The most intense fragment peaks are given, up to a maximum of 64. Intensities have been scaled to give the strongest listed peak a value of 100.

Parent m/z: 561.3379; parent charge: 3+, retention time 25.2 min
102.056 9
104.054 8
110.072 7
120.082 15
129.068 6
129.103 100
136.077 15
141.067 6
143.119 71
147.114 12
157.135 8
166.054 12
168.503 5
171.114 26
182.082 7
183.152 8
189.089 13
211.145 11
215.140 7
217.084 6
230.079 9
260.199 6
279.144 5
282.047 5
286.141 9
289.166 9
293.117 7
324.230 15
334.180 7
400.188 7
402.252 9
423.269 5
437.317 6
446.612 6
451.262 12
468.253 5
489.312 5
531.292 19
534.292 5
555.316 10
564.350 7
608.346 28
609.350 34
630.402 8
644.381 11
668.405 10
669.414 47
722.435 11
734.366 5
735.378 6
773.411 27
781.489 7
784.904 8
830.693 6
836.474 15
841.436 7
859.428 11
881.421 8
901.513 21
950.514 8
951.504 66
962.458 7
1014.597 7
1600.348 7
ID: SEKPILIKEIEIGGR
Estimated confidence: 99%
Modifications: none; Calculated mass: 1680.9774 Da; Precursor error: +8.6 ppm; Share of listed intensity explained: 29%; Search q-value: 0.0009; Protein match: Polyribonucleotide nucleotidyltransferase (pnp, A0A1M6B5I4); Location: 2-16; Precursor neutral mass: 1680.992 Da
Peak annotations: 669.414: y12++, 773.411: y7, 901.513: y8, 531.292: y5, 324.230: internal PIL, 189.089: a2, 451.262: y8++, 644.381: y6, 555.316: b5, 668.405: b6, 289.166: y3, 102.056: Imm-E, 402.252: y4, 781.489: b7, 1014.597: y9, 564.350: y10++, 446.612: y12+++, 217.084: b2, 437.317: internal PILI, 489.312: y13+++

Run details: The sample originates from Desulfofundulus sp. TPOSR. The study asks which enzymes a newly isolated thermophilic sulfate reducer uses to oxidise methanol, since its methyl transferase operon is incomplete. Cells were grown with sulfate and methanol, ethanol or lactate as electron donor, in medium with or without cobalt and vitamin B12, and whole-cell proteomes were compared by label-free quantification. Sample details: strain: TPOSR (DSM 110707); genome: GCF_011393055.1; material: cells; treatment: methanol (20 mM) as electron donor; time: mid-exponential phase. Digested with trypsin. Instrument = Orbitrap Exploris 480; fragmentation = HCD.